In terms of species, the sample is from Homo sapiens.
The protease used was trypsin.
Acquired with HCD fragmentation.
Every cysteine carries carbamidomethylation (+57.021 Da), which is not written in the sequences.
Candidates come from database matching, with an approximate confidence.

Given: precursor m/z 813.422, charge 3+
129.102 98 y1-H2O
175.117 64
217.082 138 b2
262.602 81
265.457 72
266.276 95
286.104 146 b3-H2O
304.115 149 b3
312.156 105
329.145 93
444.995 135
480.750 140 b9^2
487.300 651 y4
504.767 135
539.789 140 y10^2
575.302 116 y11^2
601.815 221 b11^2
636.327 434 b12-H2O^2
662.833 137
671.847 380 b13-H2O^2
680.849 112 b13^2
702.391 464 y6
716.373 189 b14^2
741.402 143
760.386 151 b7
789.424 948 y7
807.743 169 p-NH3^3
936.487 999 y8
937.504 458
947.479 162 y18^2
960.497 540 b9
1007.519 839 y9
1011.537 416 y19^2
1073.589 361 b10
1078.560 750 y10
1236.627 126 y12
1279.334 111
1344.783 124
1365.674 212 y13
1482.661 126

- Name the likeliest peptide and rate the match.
  TDSIKNTSLIESAAAFSSQPSRK (secure, 99%)

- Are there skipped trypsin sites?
  2 (after K5 and R22).